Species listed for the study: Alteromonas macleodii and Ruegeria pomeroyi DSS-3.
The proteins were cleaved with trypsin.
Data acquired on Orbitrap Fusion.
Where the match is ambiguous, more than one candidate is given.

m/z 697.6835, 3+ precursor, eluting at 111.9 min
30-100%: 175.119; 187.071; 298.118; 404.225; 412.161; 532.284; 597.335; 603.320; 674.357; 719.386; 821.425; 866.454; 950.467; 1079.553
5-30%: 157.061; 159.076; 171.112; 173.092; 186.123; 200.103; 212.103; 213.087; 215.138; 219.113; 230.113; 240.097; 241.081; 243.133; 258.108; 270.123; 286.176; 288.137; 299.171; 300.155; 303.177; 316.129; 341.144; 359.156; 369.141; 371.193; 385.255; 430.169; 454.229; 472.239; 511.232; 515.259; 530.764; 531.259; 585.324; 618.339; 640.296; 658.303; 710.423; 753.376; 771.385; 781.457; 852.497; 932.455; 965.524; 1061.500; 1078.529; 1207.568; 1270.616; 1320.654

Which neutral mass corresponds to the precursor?
2090.029 Da, found by subtracting 1.00728 from the m/z and multiplying the difference by 3.

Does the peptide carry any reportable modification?
No modification to report.

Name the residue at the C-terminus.
R, arginine.

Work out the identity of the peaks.
159.076 = a2, 171.112 = int(LG), 173.092 = int(TA), 175.119 = y1, 187.071 = b2, 200.103 = int(AQ), 212.103 = int(QT-H2O), 215.138 = int(EL-CO), 219.113 = int(FA), 230.113 = int(QT), 240.097 = int(EQ-H2O), 243.133 = int(EL), 258.108 = int(EQ), 286.176 = int(TAL), 300.155 = b3, 303.177 = y3, 359.156 = int(GETA), 371.193 = int(LEQ), 404.225 = y4, 515.259 = y5-NH3, 530.764 = y10-H2O(2+), 531.259 = y10-NH3(2+), 532.284 = y5, 603.320 = y6, 640.296 = b7-H2O, 658.303 = b7, 674.357 = y7, 753.376 = b8-H2O, 771.385 = b8, 821.425 = y8, 866.454 = b9-H2O, 932.455 = y9-H2O, 950.467 = y9, 1061.500 = y10-NH3, 1078.529 = y10, 1207.568 = y11, 1270.616 = b12, 1320.654 = y12

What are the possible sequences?
- GELGETALLEQEFAAQTGAR	0.99